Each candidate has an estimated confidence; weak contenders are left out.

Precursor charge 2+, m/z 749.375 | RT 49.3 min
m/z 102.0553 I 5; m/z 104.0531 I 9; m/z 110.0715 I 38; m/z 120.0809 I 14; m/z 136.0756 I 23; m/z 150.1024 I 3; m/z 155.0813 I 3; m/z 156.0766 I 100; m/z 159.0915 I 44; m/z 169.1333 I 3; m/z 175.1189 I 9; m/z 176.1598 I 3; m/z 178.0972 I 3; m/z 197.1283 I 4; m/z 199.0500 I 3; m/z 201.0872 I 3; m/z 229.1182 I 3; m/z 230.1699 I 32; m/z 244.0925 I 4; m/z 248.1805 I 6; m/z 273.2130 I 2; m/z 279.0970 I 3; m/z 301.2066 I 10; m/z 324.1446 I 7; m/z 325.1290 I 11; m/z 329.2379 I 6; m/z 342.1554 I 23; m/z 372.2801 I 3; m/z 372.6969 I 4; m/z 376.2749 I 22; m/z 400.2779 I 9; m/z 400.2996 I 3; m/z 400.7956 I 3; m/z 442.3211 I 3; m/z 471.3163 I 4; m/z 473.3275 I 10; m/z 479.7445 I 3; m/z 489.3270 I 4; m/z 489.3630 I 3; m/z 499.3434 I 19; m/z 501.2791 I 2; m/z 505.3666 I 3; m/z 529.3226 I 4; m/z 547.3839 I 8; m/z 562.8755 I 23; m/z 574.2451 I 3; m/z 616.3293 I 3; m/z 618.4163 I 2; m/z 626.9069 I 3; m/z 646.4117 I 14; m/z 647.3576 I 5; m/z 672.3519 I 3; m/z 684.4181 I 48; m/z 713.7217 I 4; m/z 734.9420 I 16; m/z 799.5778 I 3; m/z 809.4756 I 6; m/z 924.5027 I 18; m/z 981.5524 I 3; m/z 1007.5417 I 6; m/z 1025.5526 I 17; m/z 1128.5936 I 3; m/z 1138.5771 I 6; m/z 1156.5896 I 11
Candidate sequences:
1. [TMT6plex]-AVVFYDTMWH (0.99)
Theoretical neutral mass: 1496.7325 Da
Protein match: FprA family A-type flavoprotein (DQK91_13865, A0A6P1ZEH7)
Protein positions: 256-265
Protein's organism: Oceanidesulfovibrio marinus
Annotated peaks:
104.0531	M immonium
110.0715	H immonium
120.0809	F immonium
136.0756	Y immonium
156.0766	y1
159.0915	W immonium
230.1699	whole tag
273.2130	a1
279.0970	internal YD
301.2066	b1
324.1446	y2-18
342.1554	y2
372.2801	a2
400.2779	b2
499.3434	b3
574.2451	y4
618.4163	a4
646.4117	b4
809.4756	b5
924.5027	b6
1007.5417	b7-18
1025.5526	b7
1128.5936	a8
1138.5771	b8-18
1156.5896	b8

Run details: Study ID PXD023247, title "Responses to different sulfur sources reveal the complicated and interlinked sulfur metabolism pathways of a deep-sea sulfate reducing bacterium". Organism(s): Oceanidesulfovibrio marinus. The sample: run type: fraction series; strain: CS1; material: cells. Peptides were produced with trypsin as the protease. Instrument used: Q Exactive Plus. Fragmentation used: HCD.